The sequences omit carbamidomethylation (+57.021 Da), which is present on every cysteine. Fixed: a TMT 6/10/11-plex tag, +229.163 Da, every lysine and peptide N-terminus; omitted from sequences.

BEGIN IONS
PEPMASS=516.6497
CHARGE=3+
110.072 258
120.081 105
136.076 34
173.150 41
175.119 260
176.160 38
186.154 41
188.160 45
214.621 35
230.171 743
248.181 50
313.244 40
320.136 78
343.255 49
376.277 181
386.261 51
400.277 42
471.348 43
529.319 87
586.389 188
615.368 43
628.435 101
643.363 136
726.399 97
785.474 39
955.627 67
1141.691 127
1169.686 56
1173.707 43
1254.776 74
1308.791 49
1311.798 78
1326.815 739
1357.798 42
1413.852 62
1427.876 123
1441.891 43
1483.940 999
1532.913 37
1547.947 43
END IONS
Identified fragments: 230.171 -> intact tag, 175.119 -> y(1), 643.363 -> b(4), 1141.691 -> y(8)-CH4SO, 628.435 -> y(3)-NH3, 726.399 -> b(5)-CH4SO, 529.319 -> b(3), 955.627 -> y(6)-CH4SO, 343.255 -> b(1), 615.368 -> a(4), 1547.947 -> prec, 400.277 -> b(2)
Shortlist:
  LGENM(+15.99)ILKR [0.90]
Backbone bonds with an ion: 5 of 8; Organism: Homo sapiens; Neutral mass: 1546.927 Da

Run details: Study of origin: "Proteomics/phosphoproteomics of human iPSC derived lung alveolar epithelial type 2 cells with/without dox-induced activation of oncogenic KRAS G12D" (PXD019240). The specimen is from Homo sapiens. Sample conditions: strain: iPSC line with NKX2-1 GFP and SFTPC tdTomato reporters; material: iPSC-derived alveolar epithelial type 2 cells; genotype: doxycycline-inducible KRAS G12D in AAVS1; extract: whole proteome; tmt mix: doxycycline vs vehicle. Protease for the digest: trypsin. The peptides were measured on Q Exactive HF-X. Charge deconvolution was applied to those fragments whose charge was readable.